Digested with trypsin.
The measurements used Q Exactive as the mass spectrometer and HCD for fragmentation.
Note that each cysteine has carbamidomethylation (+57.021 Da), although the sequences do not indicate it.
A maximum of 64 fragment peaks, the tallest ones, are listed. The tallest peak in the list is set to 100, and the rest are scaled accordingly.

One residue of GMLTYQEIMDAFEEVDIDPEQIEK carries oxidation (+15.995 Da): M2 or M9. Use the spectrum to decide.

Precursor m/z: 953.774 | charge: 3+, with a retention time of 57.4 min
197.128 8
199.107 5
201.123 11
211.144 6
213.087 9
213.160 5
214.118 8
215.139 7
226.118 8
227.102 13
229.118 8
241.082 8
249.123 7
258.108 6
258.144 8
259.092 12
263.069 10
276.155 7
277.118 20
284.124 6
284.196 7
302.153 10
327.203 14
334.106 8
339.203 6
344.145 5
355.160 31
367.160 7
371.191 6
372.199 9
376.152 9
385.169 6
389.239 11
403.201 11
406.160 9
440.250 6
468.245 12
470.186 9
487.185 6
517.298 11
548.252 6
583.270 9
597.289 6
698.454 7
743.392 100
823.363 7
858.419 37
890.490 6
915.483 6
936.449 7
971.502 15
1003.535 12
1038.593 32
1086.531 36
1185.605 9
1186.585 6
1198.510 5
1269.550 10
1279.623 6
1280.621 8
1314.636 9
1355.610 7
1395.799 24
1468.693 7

GMLTYQEIM(ox)DAFEEVDIDPEQIEK, modified at M9. For b(3) at 302.153, b(4) at 403.201 and b(7) at 823.363, M9 gives a match and placement on M2 gives none.

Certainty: near certain, 99%
Fragment annotation: LT-18 internal at 197.128, PE-28 internal at 199.107, EV-28 internal at 201.123, DP internal at 213.087, LT internal at 215.139, PE internal at 227.102, EV internal at 229.118, EE-18 internal at 241.082, FE-28 internal at 249.123, QE internal at 258.108, y(2)-18 at 258.144, EE internal at 259.092, M(ox)D internal at 263.069, y(2) at 276.155, FE internal at 277.118, b(3) at 302.153, M(ox)DA internal at 334.106, EVD internal at 344.145, PEQ internal at 355.160, QEI internal at 371.191, y(6)^2 at 372.199, IM(ox)D internal at 376.152, y(3) at 389.239, b(4) at 403.201, FEE internal at 406.160, PEQI internal at 468.245, DPEQ internal at 470.186, y(4) at 517.298, b(5)-18 at 548.252, PEQIE internal at 597.289, y(6) at 743.392, b(7) at 823.363, y(7) at 858.419, b(8) at 936.449, y(8) at 971.502, y(9) at 1086.531, y(10) at 1185.605, b(10) at 1198.510, b(11) at 1269.550, y(11) at 1314.636